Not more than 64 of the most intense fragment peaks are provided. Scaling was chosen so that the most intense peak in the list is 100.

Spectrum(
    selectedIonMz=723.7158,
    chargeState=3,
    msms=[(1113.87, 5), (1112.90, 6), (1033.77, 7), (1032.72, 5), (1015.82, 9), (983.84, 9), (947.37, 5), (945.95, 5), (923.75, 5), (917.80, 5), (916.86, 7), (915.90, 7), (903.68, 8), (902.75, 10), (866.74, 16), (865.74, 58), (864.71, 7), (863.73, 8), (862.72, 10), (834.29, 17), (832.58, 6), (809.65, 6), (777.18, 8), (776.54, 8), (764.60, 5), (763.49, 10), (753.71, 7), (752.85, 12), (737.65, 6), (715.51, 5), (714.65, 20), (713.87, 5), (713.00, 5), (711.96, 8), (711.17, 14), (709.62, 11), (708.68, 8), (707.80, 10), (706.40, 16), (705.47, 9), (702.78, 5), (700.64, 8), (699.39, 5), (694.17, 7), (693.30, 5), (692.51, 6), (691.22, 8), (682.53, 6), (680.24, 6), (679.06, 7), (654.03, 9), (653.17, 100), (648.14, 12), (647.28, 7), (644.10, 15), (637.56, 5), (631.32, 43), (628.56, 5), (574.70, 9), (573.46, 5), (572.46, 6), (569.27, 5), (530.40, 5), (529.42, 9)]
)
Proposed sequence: no confident match

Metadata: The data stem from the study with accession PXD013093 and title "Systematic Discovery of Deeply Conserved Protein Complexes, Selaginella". Organism of origin: Selaginella moellendorffii. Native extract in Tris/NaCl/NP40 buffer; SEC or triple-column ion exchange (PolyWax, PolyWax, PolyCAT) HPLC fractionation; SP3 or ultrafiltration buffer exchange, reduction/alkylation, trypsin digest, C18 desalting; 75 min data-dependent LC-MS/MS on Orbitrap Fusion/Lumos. Experimental condition: run type: fraction series; material: green tissue; extract: native protein extract, size exclusion chromatography; fraction: SEC fraction 12. The peptides result from digestion with trypsin. The instrument was Orbitrap Fusion Lumos. Fragment tolerance: 0.5 m/z.